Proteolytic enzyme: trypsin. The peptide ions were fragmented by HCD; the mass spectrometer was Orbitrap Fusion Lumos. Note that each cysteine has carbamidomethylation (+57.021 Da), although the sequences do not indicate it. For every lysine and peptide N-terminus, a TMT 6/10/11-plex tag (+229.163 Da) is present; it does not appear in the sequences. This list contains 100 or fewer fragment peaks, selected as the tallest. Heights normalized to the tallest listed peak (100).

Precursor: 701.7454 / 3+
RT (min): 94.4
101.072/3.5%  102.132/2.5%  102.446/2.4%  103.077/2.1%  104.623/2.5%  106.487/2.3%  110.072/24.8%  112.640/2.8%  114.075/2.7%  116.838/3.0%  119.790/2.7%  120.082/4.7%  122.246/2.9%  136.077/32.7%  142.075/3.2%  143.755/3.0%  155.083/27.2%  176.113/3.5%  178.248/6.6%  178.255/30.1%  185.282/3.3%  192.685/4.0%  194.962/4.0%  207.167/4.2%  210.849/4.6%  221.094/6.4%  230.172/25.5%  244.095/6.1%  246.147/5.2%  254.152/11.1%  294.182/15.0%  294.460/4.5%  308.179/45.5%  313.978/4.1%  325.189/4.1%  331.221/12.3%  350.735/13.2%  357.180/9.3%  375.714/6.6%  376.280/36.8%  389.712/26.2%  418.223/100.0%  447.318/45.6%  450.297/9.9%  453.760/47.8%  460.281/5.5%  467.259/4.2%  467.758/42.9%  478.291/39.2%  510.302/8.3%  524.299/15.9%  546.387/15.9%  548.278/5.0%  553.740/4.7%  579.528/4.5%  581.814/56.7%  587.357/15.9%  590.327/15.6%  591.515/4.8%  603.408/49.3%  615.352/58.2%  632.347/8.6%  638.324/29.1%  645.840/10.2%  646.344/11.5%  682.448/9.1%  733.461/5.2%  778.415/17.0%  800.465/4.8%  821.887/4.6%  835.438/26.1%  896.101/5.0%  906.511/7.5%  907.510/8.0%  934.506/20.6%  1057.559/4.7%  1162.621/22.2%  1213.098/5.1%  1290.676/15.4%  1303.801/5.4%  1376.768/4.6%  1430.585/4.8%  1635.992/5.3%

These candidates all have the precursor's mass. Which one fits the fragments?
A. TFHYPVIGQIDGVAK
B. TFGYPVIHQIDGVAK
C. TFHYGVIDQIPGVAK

(C)
Looking at matched b and y ions, we get 10 for A, 6 for B and 20 for C.

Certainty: 99%
Marked peaks:
418.223,b5++
615.352,b3
581.814,b8++
603.408,y4
447.318,y2
308.179,b3++
467.758,b6++
478.291,b2
376.280,y1
136.077,imm. Y
155.083,internal PG
389.712,b4++
835.438,b5
230.172,whole tag
110.072,imm. H
1162.621,b8
934.506,b6
778.415,b4
587.357,a3
524.299,b7++
546.387,y3
1290.676,b9
350.735,y5++
331.221,b1
646.344,b9++ isotope
254.152,internal PGV
645.840,b9++
450.297,a2
357.180,internal IDQ
907.510,a6 isotope
906.511,a6
221.094,internal YG
244.095,internal DQ
460.281,b2-H2O
120.082,imm. F
325.189,internal PGVA
101.072,imm. Q